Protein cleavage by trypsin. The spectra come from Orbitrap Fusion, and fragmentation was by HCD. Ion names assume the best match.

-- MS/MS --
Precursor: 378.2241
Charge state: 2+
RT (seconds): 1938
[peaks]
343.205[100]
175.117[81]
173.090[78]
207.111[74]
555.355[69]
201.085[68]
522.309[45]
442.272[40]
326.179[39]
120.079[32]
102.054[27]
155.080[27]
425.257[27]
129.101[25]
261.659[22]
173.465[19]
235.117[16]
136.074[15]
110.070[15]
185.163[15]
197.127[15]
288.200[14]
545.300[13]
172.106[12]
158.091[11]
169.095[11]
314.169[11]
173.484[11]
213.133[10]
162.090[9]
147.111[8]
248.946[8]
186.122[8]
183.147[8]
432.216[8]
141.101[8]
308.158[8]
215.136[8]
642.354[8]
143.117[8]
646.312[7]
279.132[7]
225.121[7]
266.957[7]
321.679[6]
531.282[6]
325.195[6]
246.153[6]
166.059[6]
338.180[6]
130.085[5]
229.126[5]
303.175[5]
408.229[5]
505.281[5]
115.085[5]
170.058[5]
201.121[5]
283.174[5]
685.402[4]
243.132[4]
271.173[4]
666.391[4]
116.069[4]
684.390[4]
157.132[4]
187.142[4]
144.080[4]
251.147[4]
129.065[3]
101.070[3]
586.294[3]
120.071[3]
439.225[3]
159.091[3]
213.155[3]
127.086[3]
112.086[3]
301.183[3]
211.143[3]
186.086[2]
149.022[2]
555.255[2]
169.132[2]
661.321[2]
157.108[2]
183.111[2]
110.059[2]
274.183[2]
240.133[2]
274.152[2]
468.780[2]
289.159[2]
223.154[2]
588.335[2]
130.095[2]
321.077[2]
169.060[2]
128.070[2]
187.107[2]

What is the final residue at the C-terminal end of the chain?
It is arginine (R).

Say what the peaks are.
175.12 -> y1 +R; 246.15 -> y2 +A; 343.21 -> y3 +P; 442.27 -> y4 +V; 555.36 -> y5 +L; 201.09 -> b2 +AE; 314.17 -> b3 +L; 157.11 -> y1-H2O; 158.09 -> y1-NH3; 229.13 -> y2-NH3; 325.20 -> y3-H2O; 326.18 -> y3-NH3; 666.39 -> y6-H2O; 173.09 -> a2; 141.10 -> internal PA-CO; 169.10 -> internal PA; 169.13 -> internal VP-CO; 197.13 -> internal VP; 215.14 -> internal EL-CO; 225.12 -> internal EL-H2O; 243.13 -> internal EL; 102.05 -> E immonium; 112.09 -> R-NH3 immonium

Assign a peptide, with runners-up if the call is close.
1) AELVPAR: near certain, 98%

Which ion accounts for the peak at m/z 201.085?
Identity of m/z 201.085: b2 - the first 2 residues (AE), charge 1+.

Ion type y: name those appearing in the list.
y1, y2, y3, y4 and y5.